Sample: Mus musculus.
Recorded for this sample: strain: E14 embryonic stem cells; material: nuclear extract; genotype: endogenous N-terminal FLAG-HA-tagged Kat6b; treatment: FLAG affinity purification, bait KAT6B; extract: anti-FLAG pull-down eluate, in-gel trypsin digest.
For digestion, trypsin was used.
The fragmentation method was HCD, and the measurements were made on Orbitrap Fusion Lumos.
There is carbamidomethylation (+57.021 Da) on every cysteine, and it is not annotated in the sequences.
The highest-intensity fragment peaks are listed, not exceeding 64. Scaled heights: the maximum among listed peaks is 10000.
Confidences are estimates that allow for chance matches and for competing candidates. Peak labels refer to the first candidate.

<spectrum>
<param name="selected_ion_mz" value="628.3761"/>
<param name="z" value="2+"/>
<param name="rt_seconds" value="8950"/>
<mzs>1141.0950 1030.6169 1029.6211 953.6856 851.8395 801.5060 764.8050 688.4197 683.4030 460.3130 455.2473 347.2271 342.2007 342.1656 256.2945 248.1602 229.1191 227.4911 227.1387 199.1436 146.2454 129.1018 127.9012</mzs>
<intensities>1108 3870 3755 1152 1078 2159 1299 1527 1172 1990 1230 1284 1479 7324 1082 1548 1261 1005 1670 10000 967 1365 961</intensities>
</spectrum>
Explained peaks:
248.1602  y2
347.2271  y3
460.3130  y4
688.4197  y6
801.5060  y7
1029.6211  y9
227.1387  b2
342.1656  b3
455.2473  b4
129.1018  y1-H2O
199.1436  a2
229.1191  int(LD)
342.2007  int(LDL)
1030.6169  y9 isotope
Rank 1: (ac)-ALDLIEVLVTK
Confidence: 0.80
Competing matches: something unlisted 0.20
Observed mass: 1254.738 Da